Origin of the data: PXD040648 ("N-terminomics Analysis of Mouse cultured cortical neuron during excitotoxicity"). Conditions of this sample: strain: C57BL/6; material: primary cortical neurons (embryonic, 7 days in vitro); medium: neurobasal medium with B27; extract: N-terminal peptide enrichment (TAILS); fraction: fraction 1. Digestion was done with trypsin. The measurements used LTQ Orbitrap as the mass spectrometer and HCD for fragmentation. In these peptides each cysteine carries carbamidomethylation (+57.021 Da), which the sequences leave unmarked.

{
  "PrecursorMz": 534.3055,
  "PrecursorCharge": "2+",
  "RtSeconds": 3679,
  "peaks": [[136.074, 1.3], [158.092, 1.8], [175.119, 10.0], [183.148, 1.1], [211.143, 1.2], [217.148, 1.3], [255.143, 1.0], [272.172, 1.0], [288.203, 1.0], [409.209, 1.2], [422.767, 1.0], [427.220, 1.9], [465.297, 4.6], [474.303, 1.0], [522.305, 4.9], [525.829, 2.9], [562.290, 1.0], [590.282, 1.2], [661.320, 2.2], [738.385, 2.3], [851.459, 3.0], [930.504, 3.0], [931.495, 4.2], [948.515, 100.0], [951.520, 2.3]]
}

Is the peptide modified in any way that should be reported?
Yes, it carries a deuterated dimethyl label on the N-terminus.

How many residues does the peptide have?
9 residues long.

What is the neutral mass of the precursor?
From (m/z − 1.00728) × 2 we get 1066.596 Da.

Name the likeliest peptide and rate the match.
(+32.06)-SPLSEYALR
Confidence: 0.90
Runners-up: none

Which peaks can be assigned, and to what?
136.07 -> Y immonium | 158.09 -> y1-NH3 | 175.12 -> y1 | 183.15 -> internal PL-CO | 211.14 -> internal PL | 217.15 -> b2 | 288.20 -> y2 | 427.22 -> internal PLSE | 522.31 -> y4 | 590.28 -> internal PLSEY | 661.32 -> internal PLSEYA | 738.39 -> y6 | 851.46 -> y7 | 930.50 -> y8-H2O | 931.50 -> y8-NH3 | 948.52 -> y8

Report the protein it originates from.
Small ribosomal subunit protein mS33 (Mrps33, Q9D2R8), residues 2 to 10.

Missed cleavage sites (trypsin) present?
Missed cleavages: none.